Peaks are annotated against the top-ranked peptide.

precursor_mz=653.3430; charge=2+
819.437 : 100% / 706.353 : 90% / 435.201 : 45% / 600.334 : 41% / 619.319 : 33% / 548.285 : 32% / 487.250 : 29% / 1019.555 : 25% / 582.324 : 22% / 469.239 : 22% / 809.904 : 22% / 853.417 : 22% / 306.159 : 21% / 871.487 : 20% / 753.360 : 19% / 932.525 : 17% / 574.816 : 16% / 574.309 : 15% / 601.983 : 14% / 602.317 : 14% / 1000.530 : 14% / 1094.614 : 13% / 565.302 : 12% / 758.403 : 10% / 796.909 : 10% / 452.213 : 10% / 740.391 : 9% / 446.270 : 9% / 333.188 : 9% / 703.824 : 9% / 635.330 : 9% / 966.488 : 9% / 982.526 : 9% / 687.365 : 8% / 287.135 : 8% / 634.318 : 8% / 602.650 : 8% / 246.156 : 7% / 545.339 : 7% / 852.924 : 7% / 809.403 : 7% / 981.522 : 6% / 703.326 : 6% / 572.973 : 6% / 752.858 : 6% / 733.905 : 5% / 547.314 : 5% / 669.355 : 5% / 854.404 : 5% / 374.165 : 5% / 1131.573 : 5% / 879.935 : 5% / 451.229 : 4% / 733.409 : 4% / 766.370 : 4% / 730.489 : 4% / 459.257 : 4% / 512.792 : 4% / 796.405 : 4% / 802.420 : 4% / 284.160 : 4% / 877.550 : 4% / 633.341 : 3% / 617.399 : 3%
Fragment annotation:
m/z 306.159: y2 +MR
m/z 435.201: y3 +E
m/z 548.285: y4 +L
m/z 619.319: y5 +A
m/z 706.353: y6 +S
m/z 819.437: y7 +L
m/z 932.525: y8 +L
m/z 1019.555: y9 +S
m/z 574.309: y10++ +Q
m/z 287.135: b3 +TGQ
m/z 374.165: b4 +S
m/z 487.250: b5 +L
m/z 600.334: b6 +L
m/z 687.365: b7 +S
m/z 758.403: b8 +A
m/z 871.487: b9 +L
m/z 1000.530: b10 +E
m/z 1131.573: b11 +M
m/z 565.302: y10-H2O++
m/z 469.239: b5-H2O
m/z 582.324: b6-H2O
m/z 669.355: b7-H2O
m/z 740.391: b8-H2O
m/z 982.526: b10-H2O
m/z 459.257: a5
m/z 574.816: y10++ M+1
Plausible peptides:
1) TGQSLLSALEMR (99%)
Mods: none; Bonds covered: 10 of 11; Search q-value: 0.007; Measured neutral mass: 1304.671 Da; Residues whose order the peaks leave open: T1-G2

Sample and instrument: enzyme=trypsin. The peptide ions were fragmented by CID; the mass spectrometer was LTQ Orbitrap Velos.